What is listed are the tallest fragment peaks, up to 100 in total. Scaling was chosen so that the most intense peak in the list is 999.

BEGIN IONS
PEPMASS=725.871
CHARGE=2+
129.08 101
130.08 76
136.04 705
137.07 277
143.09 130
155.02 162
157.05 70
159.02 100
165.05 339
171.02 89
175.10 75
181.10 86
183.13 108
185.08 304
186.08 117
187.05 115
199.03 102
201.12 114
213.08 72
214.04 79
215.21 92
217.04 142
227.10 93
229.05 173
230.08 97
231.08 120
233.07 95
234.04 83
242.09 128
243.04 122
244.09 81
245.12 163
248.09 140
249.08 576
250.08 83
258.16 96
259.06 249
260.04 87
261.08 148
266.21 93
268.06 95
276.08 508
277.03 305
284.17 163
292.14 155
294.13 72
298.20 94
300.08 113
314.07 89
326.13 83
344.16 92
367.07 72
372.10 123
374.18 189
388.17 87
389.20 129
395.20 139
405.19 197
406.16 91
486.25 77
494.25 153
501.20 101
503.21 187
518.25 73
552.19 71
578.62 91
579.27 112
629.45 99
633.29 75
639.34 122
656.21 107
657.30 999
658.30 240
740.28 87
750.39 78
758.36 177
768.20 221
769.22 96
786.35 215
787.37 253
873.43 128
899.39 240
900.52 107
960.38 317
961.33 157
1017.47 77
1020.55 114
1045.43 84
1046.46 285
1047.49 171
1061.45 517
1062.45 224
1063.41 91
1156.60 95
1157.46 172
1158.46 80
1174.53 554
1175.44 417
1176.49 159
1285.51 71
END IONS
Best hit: LYQFIEPFEEK[Label:13C(6)15N(2)]
Confidence: 99%
Modifications: a heavy SILAC label on K11
Elemental formula: C64[13C]6H99N11[15N]2O20
Cleavages seen: 7 of 10
Source protein: CCR4-NOT transcription complex subunit 10 (CNOT10, Q9H9A5)
Location: 136-146
Organism: Homo sapiens
Observed mass: 1449.727 Da
Peak labels: 657.30 = y5 | 136.04 = imm. Y | 249.08 = a2 | 1174.53 = y9 | 1175.44 = y9 iso1 | 1046.46 = y8 | 259.06 = b2-H2O | 658.30 = y5 iso1 | 899.39 = y7 | 786.35 = y6 | 405.19 = b3 | 1157.46 = y9-NH3 | 1047.49 = y8 iso1 | 284.17 = y2 | 155.02 = y1 | 873.43 = b7-H2O | 1020.55 = b8-H2O | 900.52 = y7 iso1 | 388.17 = b3-NH3 | 1158.46 = y9-NH3 iso1 | 552.19 = b4

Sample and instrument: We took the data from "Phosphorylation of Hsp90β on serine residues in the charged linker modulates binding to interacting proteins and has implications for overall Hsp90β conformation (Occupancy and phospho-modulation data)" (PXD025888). The sample analysed here came from Homo sapiens. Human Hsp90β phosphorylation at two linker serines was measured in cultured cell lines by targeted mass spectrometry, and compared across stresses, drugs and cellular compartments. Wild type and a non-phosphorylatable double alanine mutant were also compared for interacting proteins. MS instrument: Orbitrap Fusion. Fragments were measured at unit resolution, so match them within 0.5 m/z.